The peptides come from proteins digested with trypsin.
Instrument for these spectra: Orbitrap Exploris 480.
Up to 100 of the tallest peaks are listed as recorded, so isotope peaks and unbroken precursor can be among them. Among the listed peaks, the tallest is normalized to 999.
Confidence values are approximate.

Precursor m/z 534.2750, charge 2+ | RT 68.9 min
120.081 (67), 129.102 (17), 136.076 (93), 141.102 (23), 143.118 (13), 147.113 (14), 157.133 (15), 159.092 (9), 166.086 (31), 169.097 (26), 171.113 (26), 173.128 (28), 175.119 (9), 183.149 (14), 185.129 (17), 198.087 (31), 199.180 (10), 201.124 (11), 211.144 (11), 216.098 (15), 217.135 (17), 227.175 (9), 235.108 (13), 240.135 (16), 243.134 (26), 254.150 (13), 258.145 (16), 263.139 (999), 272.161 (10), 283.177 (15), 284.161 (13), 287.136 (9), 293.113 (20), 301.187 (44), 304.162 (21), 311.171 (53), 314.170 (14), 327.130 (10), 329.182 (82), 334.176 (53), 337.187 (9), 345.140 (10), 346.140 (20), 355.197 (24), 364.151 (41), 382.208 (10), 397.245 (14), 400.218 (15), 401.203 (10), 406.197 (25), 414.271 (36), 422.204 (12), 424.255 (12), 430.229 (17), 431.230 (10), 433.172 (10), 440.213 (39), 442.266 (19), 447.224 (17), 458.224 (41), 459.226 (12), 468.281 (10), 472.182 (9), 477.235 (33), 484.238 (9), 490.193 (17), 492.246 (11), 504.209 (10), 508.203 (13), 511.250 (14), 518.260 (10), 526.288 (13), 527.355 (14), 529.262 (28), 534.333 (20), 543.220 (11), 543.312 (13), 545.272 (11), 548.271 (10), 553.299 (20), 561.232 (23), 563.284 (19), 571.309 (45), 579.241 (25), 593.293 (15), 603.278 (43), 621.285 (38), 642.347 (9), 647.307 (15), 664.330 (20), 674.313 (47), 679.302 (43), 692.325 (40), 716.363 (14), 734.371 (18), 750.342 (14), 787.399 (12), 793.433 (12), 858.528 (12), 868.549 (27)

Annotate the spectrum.
y(1) 166.09, y(2) 263.14, y(3) 334.18, b(2) 171.11, b(3) 258.15, b(4) 329.18, b(5) 442.27, b(6) 571.31, b(7) 734.37, b(3)-H2O 240.14, b(4)-H2O 311.17, b(5)-H2O 424.26, b(6)-H2O 553.30, b(7)-H2O 716.36, b(8)-H2O 787.40, a(2) 143.12, a(4) 301.19, a(5) 414.27, a(6) 543.31, AP-CO internal 141.10, AI-CO internal 157.13, AP internal 169.10, AI internal 185.13, GSA-H2O internal 198.09, GSA internal 216.10, YA internal 235.11, IE internal 243.13, SAI-H2O internal 254.15, SAI internal 272.16, EY internal 293.11, AIE internal 314.17, EYA-H2O internal 346.14, EYA internal 364.15, SAIE internal 401.20, IEY internal 406.20, AIEY internal 477.24, imm. F 120.08, imm. Y 136.08

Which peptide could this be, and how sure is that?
{"IGSAIEYAPF": "secure, 99%"}

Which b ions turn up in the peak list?
b2, b3, b4, b5, b6 and b7.

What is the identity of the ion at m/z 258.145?
m/z 258.145 = b(3); the first 3 residues (IGS), charge 1+.

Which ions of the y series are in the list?
y1, y2 and y3.